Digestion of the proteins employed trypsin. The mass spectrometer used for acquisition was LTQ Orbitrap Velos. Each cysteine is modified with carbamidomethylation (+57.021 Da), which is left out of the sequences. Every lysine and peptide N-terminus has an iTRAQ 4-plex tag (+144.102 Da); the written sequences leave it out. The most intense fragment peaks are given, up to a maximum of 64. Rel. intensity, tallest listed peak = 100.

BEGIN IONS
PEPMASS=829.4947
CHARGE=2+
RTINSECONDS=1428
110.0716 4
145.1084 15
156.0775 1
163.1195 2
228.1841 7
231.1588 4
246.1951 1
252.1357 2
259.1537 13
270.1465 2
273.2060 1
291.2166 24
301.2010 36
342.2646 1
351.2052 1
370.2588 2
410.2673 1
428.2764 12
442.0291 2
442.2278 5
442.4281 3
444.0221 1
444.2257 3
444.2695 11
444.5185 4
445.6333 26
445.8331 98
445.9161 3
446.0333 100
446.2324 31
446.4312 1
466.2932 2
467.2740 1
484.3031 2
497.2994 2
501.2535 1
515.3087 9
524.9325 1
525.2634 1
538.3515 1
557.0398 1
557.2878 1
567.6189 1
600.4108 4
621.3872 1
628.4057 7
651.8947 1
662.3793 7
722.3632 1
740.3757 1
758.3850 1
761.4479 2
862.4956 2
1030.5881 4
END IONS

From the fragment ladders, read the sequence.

The precursor is at m/z 829.4947, its charge is 2+, and its neutral mass is 1656.975 Da.

Start at 19.018 (water plus a proton) and follow the y series from the C-terminus:
y1 291.2166: +272.1988 = K(+144.10)
y2 428.2764: +137.0598 = H
y3 515.3087: +87.0323 = S
y4 662.3793: +147.0706 = F
y5 761.4479: +99.0686 = V
y6 862.4956: +101.0477 = T
y8 1030.5881: +168.0925 = a gap consistent with A + P
From the final y ion to the whole peptide (MH+): 627.39 = residues not identified by this step

Here is the b series, read from the N-terminus and starting from a proton (1.007):
b1 259.1537: +258.1464 = N with the terminal +144.10
b3 628.4057: +369.2520 = a gap consistent with K(+144.10) + P

Result: N[369.2520 Da][168.0925 Da]TVFSHK, incomplete where a mass is shown.

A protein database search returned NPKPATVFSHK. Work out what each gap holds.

369.2520: PK(+144.10), 369.250 by calculation
168.0925: PA, 168.090 by calculation
Total: 1656.968 Da calculated, 1656.975 Da from the precursor.

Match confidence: 99%
Fragment ions: 110.0716 = H immonium, 145.1084 = tag ion, 231.1588 = a1, 252.1357 = int(PAT-H2O), 259.1537 = b1, 270.1465 = int(PAT), 273.2060 = y1-H2O, 291.2166 = y1, 410.2673 = y2-H2O, 428.2764 = y2, 467.2740 = y7^2, 497.2994 = y3-H2O, 515.3087 = y3, 538.3515 = int(PKPA), 600.4108 = a3, 628.4057 = b3, 651.8947 = y9^2, 662.3793 = y4, 761.4479 = y5, 862.4956 = y6, 1030.5881 = y8